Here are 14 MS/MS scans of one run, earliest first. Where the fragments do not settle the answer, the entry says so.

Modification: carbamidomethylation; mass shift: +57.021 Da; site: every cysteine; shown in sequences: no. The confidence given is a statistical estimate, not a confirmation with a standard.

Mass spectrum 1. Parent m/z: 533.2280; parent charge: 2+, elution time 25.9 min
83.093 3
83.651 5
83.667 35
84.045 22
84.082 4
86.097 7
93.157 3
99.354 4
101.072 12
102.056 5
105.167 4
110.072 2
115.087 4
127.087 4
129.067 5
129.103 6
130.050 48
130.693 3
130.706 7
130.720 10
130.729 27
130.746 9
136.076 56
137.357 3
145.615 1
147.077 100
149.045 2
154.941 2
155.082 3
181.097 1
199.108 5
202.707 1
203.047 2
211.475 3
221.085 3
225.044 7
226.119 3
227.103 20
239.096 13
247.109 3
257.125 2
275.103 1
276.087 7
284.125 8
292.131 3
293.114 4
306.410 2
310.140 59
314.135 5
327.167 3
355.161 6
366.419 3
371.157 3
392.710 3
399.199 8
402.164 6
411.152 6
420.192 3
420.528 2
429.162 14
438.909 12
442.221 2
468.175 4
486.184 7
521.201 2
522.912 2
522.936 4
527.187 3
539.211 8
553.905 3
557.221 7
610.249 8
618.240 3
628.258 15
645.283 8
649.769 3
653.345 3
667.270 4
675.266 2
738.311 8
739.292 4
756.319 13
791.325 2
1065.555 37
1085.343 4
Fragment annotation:
  147.077 y(1)
  310.140 y(2)
  136.076 Y immonium
  130.050 y(1)-17
  84.045 E-18 immonium
  227.103 internal-PE
  628.258 b(7)
  429.162 internal-PESD
  756.319 b(8)
  101.072 a(2)
  539.211 b(6)-18
  738.311 b(8)-18
  610.249 b(7)-18
  284.125 internal-GPE
  557.221 b(6)
  355.161 b(4)
  402.164 internal-SDAQ
  199.108 internal-PE-28
  102.056 E immonium
  314.135 internal-PES
  129.067 b(2)
  293.114 y(2)-17
  127.087 internal-GP-28
  739.292 b(8)-17
  226.119 b(3)
  292.131 y(2)-18
  420.192 y(3)-18
  371.157 internal-GPES
  155.082 internal-GP
  327.167 a(4)
Best match: AGPESDAQYQ
Confidence: 98%
Other candidates: -

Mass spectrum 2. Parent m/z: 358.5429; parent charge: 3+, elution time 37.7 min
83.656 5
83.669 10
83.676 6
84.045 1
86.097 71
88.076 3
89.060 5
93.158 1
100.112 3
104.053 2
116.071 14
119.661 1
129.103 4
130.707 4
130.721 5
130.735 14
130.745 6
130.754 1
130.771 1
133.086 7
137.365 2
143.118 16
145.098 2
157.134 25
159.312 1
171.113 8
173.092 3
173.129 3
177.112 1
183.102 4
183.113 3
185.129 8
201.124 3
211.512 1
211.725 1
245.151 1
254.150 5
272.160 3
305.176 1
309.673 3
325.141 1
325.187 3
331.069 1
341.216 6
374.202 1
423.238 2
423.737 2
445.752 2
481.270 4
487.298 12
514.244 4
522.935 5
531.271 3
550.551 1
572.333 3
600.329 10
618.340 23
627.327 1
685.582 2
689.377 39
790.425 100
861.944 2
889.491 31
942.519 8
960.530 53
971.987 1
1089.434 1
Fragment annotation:
  790.425 y(7)
  86.097 L/I immonium
  960.530 y(9)
  689.377 y(6)
  889.491 y(8)
  157.134 a(2)
  618.340 y(5)
  143.118 internal-AV-28
  116.071 y(1)
  487.298 y(4)
  600.329 y(5)-18
  185.129 b(2)
  942.519 y(9)-18
  171.113 internal-AV
  254.150 internal-AVT-18
  201.124 internal-VT
  173.092 internal-TA
  173.129 internal-VT-28
  309.673 y(5)^2
  272.160 internal-AVT
  183.113 internal-VT-18
  145.098 internal-TA-28
  104.053 M immonium
Best match: LAVTAMKSRP
Confidence: 98%
Other candidates: -

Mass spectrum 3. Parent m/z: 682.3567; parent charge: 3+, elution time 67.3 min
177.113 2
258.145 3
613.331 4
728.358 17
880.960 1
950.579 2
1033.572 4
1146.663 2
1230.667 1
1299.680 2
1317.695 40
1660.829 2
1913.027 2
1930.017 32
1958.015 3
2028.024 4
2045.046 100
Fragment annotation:
  2045.046 precursor
  1317.695 y(11)
  1930.017 y(16)
  728.358 b(6)
  1913.027 b(16)
  1299.680 y(11)-18
  1660.829 y(14)
Best match: DLRQQSVKLHNLVEDHN
Confidence: 25%
Other candidates: -

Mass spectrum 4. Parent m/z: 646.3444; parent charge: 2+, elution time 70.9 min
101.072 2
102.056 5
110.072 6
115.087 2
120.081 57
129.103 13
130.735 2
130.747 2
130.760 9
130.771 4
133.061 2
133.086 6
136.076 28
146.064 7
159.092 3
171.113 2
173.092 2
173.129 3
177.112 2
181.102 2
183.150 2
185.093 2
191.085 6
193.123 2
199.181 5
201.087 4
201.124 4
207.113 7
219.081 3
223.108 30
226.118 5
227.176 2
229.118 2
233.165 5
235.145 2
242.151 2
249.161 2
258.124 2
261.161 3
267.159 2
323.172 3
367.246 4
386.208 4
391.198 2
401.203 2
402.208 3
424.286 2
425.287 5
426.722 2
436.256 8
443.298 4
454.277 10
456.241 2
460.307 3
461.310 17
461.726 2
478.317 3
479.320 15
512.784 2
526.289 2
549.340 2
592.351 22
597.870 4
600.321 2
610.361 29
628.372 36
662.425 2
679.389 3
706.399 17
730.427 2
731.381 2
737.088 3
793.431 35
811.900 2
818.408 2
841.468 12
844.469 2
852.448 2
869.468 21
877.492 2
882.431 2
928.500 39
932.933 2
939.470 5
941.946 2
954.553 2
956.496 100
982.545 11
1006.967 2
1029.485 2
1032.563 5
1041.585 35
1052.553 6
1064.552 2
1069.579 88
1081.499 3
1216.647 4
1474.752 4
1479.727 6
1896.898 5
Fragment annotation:
  956.496 b(8)
  1069.579 b(9)
  120.081 F immonium
  928.500 a(8)
  793.431 b(7)
  1041.585 a(9)
  223.108 y(2)
  136.076 Y immonium
  706.399 internal-PLRPQN
  454.277 b(4)
  1052.553 b(9)-17
  233.165 internal-LF-28
  226.118 internal-PQ
  939.470 b(8)-17
  1216.647 b(10)
  367.246 internal-PLR
  261.161 internal-LF
  679.389 b(6)
  185.093 b(2)
  101.072 Q immonium
  391.198 internal-NYL
  526.289 b(9)-18^2
Best match: SPLRPQNYLFG
Confidence: 98%
Other candidates: -

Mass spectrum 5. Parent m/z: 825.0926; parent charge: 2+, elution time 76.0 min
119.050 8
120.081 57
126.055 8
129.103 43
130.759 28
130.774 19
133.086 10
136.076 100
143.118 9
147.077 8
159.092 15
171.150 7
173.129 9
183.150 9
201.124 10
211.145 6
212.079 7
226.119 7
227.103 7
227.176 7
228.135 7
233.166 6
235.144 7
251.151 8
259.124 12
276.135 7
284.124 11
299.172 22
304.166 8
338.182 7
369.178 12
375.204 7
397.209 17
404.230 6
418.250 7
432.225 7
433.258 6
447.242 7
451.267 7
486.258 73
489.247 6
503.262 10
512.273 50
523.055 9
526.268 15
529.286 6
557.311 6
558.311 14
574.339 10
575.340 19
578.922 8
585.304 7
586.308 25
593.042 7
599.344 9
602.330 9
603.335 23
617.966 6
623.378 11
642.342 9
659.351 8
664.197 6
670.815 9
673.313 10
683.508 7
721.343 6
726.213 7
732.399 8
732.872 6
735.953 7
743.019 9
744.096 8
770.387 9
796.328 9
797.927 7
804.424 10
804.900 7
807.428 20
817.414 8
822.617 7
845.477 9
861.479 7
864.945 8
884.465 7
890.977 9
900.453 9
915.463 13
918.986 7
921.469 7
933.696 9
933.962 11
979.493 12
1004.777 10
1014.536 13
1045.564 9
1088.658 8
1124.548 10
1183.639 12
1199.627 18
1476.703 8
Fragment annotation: none made
Best match: none found

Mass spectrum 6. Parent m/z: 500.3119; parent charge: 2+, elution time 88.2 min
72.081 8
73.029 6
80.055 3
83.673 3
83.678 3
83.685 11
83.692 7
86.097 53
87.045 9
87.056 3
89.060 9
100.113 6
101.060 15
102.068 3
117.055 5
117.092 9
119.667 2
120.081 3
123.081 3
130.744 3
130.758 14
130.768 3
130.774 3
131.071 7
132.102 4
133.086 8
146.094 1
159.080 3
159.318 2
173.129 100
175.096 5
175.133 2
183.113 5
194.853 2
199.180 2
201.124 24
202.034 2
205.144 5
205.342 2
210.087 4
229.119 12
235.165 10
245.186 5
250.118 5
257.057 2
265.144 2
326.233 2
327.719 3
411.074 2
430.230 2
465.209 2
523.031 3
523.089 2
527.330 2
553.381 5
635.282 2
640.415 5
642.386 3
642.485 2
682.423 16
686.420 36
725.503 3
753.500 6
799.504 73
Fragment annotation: none made
Best match: not identified

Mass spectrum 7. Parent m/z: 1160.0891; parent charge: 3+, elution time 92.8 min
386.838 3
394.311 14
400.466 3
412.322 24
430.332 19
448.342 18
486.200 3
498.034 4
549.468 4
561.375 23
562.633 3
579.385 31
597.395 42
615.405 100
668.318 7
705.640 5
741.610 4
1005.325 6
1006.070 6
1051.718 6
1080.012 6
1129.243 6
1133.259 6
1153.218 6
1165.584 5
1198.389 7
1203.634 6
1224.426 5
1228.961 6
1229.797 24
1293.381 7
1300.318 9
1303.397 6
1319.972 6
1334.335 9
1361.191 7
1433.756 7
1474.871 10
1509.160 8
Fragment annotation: none made
Best match: unknown

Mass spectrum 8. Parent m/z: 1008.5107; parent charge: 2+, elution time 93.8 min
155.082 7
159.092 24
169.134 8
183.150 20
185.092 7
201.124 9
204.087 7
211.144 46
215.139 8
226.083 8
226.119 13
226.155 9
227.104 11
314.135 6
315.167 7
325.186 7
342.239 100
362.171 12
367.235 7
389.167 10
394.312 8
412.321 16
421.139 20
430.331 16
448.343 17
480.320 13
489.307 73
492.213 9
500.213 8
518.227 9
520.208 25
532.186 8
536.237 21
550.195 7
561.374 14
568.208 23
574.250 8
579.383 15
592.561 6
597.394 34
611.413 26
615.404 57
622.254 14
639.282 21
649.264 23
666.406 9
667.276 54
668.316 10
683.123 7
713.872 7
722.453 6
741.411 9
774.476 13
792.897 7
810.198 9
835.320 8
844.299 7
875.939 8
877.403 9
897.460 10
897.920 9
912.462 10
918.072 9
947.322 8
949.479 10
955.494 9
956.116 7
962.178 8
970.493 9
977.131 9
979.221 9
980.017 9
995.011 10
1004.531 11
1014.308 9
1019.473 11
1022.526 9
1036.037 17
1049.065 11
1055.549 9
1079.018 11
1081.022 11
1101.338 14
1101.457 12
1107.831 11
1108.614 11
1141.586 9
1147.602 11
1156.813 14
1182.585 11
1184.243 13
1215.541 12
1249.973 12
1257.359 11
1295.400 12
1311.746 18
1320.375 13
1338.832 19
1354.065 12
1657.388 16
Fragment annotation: none made
Best match: unassigned

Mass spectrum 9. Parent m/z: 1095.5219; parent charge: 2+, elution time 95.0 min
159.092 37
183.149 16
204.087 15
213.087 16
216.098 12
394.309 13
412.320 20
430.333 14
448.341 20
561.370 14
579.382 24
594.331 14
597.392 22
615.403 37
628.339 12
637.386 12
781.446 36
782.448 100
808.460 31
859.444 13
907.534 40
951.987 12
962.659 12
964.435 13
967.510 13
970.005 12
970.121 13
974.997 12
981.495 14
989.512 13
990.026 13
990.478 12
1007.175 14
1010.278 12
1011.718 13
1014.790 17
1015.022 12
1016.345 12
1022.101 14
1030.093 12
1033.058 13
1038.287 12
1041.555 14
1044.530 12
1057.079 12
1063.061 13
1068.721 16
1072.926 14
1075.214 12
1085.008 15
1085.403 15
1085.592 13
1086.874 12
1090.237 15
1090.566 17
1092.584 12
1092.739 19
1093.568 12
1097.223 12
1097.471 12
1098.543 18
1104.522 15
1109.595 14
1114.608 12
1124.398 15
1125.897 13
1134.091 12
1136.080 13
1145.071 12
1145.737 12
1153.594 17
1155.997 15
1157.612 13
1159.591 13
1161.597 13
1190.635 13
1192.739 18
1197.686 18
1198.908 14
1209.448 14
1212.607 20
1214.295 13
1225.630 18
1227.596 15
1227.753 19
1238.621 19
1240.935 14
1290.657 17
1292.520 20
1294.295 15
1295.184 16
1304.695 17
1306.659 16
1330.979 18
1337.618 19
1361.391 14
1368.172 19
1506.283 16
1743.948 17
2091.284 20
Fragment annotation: none made
Best match: no confident match

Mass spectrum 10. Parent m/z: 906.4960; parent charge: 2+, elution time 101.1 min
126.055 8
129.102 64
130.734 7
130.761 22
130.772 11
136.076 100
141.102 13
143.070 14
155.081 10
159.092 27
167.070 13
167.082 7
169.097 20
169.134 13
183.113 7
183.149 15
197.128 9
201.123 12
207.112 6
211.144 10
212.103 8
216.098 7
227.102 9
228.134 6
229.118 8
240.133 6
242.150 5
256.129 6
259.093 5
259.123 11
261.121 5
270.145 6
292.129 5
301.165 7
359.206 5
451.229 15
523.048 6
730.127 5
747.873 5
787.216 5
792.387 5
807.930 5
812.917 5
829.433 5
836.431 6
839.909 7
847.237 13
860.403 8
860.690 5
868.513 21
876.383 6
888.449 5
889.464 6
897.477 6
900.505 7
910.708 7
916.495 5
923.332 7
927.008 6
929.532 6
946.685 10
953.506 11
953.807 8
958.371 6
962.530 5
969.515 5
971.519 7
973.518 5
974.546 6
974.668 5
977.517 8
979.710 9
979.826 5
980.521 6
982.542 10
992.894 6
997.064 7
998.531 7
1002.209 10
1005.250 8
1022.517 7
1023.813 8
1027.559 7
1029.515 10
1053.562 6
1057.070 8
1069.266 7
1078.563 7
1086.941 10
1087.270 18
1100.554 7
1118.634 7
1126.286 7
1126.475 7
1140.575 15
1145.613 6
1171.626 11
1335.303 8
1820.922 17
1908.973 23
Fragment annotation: none made
Best match: not identified

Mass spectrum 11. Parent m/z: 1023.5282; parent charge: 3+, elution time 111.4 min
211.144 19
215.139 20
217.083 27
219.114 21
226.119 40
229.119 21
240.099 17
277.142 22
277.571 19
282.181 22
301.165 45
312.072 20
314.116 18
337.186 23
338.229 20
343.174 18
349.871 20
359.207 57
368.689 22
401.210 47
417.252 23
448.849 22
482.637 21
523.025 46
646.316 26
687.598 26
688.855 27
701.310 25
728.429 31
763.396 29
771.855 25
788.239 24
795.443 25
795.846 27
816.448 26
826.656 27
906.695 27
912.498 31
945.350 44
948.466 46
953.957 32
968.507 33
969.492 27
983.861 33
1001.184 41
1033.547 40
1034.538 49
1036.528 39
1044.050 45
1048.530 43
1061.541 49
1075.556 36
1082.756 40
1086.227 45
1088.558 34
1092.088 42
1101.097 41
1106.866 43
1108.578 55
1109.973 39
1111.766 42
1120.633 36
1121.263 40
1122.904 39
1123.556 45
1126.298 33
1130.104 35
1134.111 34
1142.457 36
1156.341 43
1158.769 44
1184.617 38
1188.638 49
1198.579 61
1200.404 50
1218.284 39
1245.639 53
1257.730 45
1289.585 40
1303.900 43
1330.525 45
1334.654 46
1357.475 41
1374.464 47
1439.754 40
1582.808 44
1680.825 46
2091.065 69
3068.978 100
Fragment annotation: none made
Best match: no reliable match

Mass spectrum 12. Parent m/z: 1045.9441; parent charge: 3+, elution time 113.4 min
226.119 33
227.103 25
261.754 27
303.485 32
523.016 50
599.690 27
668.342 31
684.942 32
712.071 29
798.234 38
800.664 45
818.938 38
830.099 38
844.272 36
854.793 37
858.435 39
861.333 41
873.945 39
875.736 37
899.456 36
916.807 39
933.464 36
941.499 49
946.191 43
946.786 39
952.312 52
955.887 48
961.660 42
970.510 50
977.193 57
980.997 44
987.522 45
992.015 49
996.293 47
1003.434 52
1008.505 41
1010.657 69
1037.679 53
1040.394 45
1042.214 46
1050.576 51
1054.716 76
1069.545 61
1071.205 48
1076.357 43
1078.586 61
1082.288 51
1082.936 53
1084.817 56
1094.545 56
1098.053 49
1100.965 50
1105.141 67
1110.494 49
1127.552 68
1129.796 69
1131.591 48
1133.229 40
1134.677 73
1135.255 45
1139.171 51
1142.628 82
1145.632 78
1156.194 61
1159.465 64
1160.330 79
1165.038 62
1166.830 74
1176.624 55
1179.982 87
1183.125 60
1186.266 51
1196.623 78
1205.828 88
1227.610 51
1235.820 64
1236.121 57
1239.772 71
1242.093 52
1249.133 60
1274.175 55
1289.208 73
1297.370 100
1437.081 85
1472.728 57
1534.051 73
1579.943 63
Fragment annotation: none made
Best match: unknown

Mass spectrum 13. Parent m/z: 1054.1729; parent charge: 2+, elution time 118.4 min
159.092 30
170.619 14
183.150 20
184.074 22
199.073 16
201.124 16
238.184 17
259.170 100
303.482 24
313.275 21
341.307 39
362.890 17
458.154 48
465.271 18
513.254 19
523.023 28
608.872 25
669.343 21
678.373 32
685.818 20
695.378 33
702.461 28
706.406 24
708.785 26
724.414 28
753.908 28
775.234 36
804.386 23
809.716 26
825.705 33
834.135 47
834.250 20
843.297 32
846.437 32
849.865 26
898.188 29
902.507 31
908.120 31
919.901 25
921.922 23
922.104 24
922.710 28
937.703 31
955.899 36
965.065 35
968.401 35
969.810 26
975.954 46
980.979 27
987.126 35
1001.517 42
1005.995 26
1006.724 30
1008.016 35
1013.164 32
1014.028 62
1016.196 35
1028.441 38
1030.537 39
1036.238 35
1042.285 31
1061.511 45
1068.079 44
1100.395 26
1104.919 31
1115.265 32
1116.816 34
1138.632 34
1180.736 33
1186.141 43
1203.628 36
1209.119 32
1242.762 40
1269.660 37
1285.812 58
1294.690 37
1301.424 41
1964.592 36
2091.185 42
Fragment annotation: none made
Best match: not identified

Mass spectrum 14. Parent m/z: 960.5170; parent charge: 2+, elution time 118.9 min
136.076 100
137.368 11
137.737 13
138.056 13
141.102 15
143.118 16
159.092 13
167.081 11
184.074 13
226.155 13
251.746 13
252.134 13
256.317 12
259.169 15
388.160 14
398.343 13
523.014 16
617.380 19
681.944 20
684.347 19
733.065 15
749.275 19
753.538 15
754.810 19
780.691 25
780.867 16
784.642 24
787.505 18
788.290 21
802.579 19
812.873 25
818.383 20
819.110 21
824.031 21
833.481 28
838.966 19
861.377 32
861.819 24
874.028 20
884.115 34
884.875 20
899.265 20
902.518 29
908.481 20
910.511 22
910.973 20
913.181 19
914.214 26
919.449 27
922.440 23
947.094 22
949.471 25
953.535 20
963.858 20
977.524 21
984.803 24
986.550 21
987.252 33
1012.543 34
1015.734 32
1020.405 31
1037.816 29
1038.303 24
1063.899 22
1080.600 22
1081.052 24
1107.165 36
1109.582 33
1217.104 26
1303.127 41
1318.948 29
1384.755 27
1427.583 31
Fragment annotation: none made
Best match: unidentified

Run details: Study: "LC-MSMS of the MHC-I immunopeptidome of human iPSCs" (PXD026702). Material from Homo sapiens was analysed. Cell pellets lysed in detergent buffer, MHC-I complexes immunoprecipitated with W6/32 beads, acid-eluted, peptides desalted on C18 stage tips; nanoLC C18 (56 or 106 min gradient) on Q Exactive HF, positive mode, top-20 DDA. Experimental condition: strain: Fibro-iPSC; material: cells; treatment: untreated; extract: MHC class I immunoprecipitation (W6/32). The peptides were measured without protease digestion. These spectra were measured on Q Exactive HF.